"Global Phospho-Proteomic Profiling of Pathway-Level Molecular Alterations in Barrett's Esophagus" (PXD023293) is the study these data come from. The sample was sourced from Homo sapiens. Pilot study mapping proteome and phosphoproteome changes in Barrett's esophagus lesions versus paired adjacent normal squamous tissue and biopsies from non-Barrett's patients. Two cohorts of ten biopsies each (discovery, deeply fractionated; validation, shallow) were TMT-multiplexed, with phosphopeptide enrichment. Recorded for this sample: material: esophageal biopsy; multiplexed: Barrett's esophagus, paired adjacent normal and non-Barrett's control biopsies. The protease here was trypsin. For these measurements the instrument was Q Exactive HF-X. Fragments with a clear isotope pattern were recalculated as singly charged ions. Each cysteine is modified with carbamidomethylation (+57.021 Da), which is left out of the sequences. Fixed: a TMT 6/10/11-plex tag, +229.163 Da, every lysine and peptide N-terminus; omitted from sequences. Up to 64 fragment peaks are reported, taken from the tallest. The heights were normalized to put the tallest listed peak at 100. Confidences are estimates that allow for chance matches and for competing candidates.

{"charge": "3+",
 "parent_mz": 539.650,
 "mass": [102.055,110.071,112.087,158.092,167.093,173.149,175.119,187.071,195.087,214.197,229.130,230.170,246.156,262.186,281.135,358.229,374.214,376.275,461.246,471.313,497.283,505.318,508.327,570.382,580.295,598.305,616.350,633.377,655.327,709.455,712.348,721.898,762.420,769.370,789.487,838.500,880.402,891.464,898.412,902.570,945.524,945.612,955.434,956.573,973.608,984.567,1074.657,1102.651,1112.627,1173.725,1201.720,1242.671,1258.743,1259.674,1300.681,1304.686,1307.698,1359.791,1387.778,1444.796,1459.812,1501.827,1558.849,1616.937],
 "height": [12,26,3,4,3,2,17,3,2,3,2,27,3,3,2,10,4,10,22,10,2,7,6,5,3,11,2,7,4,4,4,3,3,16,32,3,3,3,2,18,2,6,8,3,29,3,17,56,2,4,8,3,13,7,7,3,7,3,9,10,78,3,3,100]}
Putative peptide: QLVREEQEK
Confidence: strong
Elemental formula: C64[13C]8H123N17[15N]2O22
Share of listed intensity explained: 31%
From protein: Serine/threonine-protein kinase WNK1 (WNK1, Q9H4A3)
Position in protein: 573-581
Species: Homo sapiens
Explained peaks: 376.275: y(1); 505.318: y(2); 633.377: y(3); 762.420: y(4); 891.464: y(5); 358.229: b(1); 471.313: b(2); 570.382: b(3); 984.567: b(6); 1112.627: b(7); 616.350: y(3)-NH3; 709.455: b(4)-NH3; 838.500: b(5)-NH3; 956.573: a(6); 1616.937: p; 102.055: immonium E; 112.087: immonium R-NH3; 230.170: cleaved tag